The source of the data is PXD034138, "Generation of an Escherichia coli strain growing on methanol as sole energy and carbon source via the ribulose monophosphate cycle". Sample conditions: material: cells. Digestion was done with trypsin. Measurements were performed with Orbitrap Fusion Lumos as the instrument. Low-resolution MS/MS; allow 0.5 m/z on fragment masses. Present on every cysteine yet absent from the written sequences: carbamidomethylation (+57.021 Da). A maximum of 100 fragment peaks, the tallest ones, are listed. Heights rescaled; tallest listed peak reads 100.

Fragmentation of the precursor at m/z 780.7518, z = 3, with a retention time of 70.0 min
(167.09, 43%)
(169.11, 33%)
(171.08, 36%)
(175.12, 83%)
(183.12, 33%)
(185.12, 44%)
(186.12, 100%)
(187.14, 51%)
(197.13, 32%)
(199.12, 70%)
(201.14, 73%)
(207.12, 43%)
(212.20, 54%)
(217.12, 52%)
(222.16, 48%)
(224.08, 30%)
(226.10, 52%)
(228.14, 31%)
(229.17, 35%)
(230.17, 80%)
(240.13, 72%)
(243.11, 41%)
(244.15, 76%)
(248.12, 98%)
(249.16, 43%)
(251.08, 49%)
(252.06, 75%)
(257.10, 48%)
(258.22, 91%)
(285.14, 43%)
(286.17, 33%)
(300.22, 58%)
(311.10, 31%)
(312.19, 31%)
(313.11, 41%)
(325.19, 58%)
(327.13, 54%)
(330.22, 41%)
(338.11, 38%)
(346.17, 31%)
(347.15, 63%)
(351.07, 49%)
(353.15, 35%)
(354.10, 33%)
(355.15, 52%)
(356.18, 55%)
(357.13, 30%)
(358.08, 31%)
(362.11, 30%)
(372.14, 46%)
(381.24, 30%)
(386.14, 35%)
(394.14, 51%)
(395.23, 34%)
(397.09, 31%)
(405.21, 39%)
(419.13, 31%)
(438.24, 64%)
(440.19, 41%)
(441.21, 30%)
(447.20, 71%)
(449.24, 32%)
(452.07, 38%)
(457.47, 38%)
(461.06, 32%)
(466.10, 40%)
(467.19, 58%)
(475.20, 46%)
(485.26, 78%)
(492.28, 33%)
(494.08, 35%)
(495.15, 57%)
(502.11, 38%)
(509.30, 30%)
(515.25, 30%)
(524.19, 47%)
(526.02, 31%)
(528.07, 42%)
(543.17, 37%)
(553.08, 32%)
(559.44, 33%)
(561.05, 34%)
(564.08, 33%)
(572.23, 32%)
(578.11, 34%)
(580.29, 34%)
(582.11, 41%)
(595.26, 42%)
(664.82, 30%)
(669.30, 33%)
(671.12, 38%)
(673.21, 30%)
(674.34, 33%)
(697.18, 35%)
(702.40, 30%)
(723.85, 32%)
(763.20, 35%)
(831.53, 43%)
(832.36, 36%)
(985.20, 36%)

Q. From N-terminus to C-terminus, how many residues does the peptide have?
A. Residue count: 21.

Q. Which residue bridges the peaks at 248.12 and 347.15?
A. Taking the difference yields 99.03, in agreement with valine (V), residue mass 99.07.

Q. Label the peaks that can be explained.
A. 248.12 y2, 347.15 y3, 702.40 y7, 831.53 y8, 985.20 y18 2+, 257.10 b2, 372.14 b3, 485.26 b4, 229.17 a2

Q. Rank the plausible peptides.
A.
1. KQDLTSEEITNHIEAGKVVTK | 0.90

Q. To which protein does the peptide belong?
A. Recombination-associated protein RdgC (rdgC, Q8XEA1), residues 211 to 231.